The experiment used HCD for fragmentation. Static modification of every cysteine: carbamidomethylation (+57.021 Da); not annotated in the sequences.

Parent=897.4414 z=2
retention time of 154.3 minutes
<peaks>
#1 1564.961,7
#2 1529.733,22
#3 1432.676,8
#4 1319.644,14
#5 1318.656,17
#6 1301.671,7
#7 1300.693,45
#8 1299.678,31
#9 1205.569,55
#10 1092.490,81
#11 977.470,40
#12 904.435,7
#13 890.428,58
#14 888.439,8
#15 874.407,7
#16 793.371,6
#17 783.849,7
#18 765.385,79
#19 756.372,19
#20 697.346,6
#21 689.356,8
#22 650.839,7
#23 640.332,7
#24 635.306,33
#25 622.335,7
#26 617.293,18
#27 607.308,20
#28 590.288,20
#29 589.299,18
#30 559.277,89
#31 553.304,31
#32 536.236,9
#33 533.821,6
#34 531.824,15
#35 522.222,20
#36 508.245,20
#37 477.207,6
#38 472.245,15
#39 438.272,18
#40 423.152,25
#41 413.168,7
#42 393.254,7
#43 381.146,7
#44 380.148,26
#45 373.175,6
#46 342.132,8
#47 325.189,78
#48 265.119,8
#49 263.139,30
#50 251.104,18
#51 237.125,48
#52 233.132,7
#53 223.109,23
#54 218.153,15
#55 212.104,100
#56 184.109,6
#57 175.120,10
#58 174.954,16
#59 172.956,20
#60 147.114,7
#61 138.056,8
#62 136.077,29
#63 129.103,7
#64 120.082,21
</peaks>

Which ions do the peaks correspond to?
147.114 y1
218.153 y2
559.277 y5
793.371 y7
890.428 y8
977.470 y9
1092.490 y10
1205.569 y11
1318.656 y12
1432.676 y13
1529.733 y14
765.385 y14^2
265.119 b2
589.299 b5
904.435 b8
129.103 y1-H2O
756.372 y14-H2O^2
237.125 a2
888.439 p-H2O^2
184.109 int PN-CO
212.104 int PN
325.189 int PNL
342.132 int PED
413.168 int PEDA
438.272 int PNLL
640.332 int PNLLDS
120.082 imm. F
136.077 imm. Y

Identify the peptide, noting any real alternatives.
#1 TYPNLLDSPSFPEDAK 99%

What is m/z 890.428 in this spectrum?
m/z 890.428 is y8: the last 8 residues (PSFPEDAK), charge 1+.

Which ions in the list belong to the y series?
y1, y2, y5, y7, y8, y9, y10, y11, y12, y13 and y14.

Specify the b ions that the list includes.
b2, b5 and b8.

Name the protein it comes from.
Alanine aminotransferase 2 (GPT2, Q8TD30), residues 117 to 132.